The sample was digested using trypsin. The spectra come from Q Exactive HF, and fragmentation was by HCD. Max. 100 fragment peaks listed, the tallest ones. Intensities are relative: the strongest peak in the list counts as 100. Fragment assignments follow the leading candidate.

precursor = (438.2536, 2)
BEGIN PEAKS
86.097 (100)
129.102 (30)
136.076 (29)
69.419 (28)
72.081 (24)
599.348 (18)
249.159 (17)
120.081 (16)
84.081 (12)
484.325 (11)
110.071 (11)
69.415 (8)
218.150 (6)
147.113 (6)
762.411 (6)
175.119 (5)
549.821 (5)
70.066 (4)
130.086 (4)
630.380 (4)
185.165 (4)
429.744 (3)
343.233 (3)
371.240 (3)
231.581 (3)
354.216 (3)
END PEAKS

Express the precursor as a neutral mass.
Taking the proton mass 1.00728 off the m/z and then multiplying by 2 gives 874.493 Da.

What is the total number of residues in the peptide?
The peptide has 7 residues.

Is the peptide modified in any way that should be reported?
No modification to report.

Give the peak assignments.
- Imm-L/I, 86.097
- Imm-Y, 136.076
- Imm-V, 72.081
- y5, 599.348
- a2, 249.159
- y4, 484.325
- y6, 762.411
- y1, 175.119
- Imm-P, 70.066
- parent-17(2+), 429.744
- y3, 371.240
- y3-17, 354.216

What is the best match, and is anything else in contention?
1. IYDLPVR (confidence 99%)

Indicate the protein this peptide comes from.
Large ribosomal subunit protein uL23m (mrpl-23, Q9GYS9), residues 63 to 69.